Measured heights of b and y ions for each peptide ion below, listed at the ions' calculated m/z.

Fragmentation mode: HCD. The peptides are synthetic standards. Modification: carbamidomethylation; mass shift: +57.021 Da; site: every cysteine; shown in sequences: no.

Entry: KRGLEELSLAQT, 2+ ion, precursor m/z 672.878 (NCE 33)
120.066 276 y1+
248.124 810 y2+
285.203 121 b2+
319.161 190 y3+
357.201 103 b6++
413.743 344 b7++
432.245 34 y4+
455.309 86 b4+
457.259 913 b8++
513.801 740 b9++
519.277 17 y5+
549.319 620 b10++
584.352 276 b5+
613.349 362 b11++
713.394 448 b6+
826.478 431 b7+
913.510 568 b8+
1026.594 689 b9+
1097.631 999 b10+

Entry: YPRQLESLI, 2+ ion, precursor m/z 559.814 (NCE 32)
132.102 290 y1+
245.186 170 y2+
273.145 10 b4++
329.687 40 b5++
332.218 20 y3+
394.208 130 b6++
417.224 50 b3+
437.725 220 b7++
494.267 30 b8++
545.283 60 b4+
658.367 130 b5+
787.410 440 b6+
858.504 40 y7+
874.442 999 b7+
955.557 70 y8+
987.526 450 b8+

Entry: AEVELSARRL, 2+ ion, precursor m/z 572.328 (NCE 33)
201.087 894 b2+
288.203 105 y2+
300.155 315 b3+
301.690 158 y5++
358.232 421 y6++
422.754 53 y7++
429.198 210 b4+
472.288 999 y8++
506.780 263 b9++
536.809 105 y9++
602.373 105 y5+
715.457 105 y6+
844.500 105 y7+
856.452 105 b8+

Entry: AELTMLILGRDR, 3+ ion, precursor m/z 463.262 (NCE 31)
175.119 230 y1+
201.087 240 b2+
290.146 20 y2+
308.680 30 y5++
314.171 40 b3+
365.222 50 y6++
421.764 120 y7++
487.284 220 y8++
503.268 30 y4+
537.808 759 y9++
594.350 999 y10++
616.353 30 y5+
658.871 130 y11++
729.437 30 y6+

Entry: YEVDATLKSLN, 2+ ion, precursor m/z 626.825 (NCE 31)
133.061 260 y1+
246.145 50 y2+
293.113 999 b2+
333.177 10 y3+
392.182 70 b3+
461.272 160 y4+
480.772 20 y9++
507.209 50 b4+
574.356 130 y5+
675.404 150 y6+
679.293 10 b6+
746.441 160 y7+
861.468 290 y8+
960.536 330 y9+
1007.504 50 b9+
1089.579 40 y10+
1120.589 20 b10+

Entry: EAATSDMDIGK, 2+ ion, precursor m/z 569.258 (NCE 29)
147.113 120 y1+
201.087 280 b2+
204.134 310 y2+
272.124 60 b3+
317.218 270 y3+
373.172 20 b4+
383.176 10 y7++
432.245 140 y4+
433.700 80 y8++
469.218 10 y9++
563.286 210 y5+
678.313 410 y6+
765.345 999 y7+
866.392 579 y8+
937.430 480 y9+
1008.467 50 y10+

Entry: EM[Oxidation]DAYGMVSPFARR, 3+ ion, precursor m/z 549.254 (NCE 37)
175.119 400 y1+
277.085 30 b2+
323.693 150 y5++
367.209 190 y6++
392.112 20 b3+
402.257 20 y3+
416.743 150 y7++
482.263 130 y8++
510.774 999 y9++
549.326 340 y4+
592.306 729 y10++
627.824 480 y11++
646.378 140 y5+
685.338 500 y12++
733.410 110 y6+
832.479 60 y7+
963.519 20 y8+
1020.541 40 y9+

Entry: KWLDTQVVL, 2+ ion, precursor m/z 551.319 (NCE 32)
132.102 250 y1+
231.170 340 y2+
315.182 20 b2+
322.674 30 b5++
386.703 60 b6++
428.266 100 b3+
543.293 160 b4+
644.340 120 b5+
772.399 999 b6+
871.467 969 b7+
970.536 170 b8+

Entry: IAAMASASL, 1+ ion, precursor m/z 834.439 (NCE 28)
185.128 185 b2+
219.134 227 y2+
256.166 999 b3+
290.171 72 y3+
377.203 103 y4+
387.206 474 b4+
448.240 185 y5+
458.243 463 b5+
545.275 381 b6+
579.281 155 y6+
616.312 402 b7+
650.318 103 y7+
703.344 165 b8+
721.355 31 y8+

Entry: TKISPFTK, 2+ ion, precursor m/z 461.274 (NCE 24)
147.113 70 y1+
230.150 420 b2+
248.160 70 y2+
343.234 160 b3+
395.229 20 y3+
410.750 140 y7++
430.266 40 b4+
492.282 200 y4+
579.314 390 y5+
674.387 70 b6+
692.398 999 y6+
775.435 30 b7+